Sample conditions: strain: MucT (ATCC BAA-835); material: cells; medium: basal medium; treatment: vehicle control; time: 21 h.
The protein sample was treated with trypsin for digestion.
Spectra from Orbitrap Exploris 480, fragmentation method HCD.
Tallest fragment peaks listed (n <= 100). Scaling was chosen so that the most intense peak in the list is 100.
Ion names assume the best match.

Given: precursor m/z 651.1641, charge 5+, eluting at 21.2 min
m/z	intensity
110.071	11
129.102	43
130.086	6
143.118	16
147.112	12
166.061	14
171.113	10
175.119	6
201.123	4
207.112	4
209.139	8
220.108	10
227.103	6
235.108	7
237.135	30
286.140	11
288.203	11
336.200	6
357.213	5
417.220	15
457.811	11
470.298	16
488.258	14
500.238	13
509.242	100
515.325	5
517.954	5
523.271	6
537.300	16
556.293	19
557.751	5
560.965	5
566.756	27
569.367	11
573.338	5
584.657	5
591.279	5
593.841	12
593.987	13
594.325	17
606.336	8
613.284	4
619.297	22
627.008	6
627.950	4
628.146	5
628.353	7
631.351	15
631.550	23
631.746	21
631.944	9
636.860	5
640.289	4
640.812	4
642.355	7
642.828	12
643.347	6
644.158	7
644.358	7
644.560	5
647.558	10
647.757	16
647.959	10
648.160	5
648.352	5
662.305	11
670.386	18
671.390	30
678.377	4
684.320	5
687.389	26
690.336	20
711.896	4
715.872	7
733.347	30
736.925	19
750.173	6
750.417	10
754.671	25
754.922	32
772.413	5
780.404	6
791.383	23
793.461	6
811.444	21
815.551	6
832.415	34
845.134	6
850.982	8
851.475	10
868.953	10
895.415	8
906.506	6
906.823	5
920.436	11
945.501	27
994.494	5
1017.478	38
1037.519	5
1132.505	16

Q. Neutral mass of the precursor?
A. Neutral mass = 5 × (m/z − 1.00728) = 3250.784 Da.

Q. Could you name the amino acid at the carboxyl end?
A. The residue is lysine (K).

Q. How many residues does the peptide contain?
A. 30 residues in total.

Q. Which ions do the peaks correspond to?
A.
147.11,y1 +K
815.55,y7
457.81,y8^2 +V
515.33,y9^2 +D
636.86,y11^2 +QD
687.39,y12^2 +T
736.93,y13^2 +V
793.46,y14^2 +I
850.98,y15^2 +D
811.44,y21^3
845.13,y22^3 +T
906.51,y24^3 +AL
631.35,y29^5
237.14,b2 +VH
606.34,b7
711.90,b14^2
517.95,b15^3 +E
556.29,b16^3 +D
593.99,b17^3 +I
627.01,b18^3 +V
129.10,y1-H2O
130.09,y1-NH3
628.35,y11-NH3^2
678.38,y12-H2O^2
209.14,a2
647.56,prec-H2O^5
647.76,prec-NH3^5
110.07,Imm-H
594.33,b17^3 isotope
631.55,y29^5 isotope
631.75,y29^5 2nd isotope
631.94,y29^5 3rd isotope
647.96,prec-NH3^5 isotope
648.16,prec-NH3^5 2nd isotope

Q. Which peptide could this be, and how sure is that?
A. VHGGALALTHKSLHEDIVTQDDVSIRIAKK
Confidence: 99%
Further peaks fit a co-eluting peptide: GIDPETAMAGANR (2+), giving b2 171.11, y1 175.12, b3 286.14, y4 417.22, y5 488.26, b6 613.28, y6 619.30, b7 684.32, y7 690.34, y8 791.38, y10 1017.48, y11 1132.51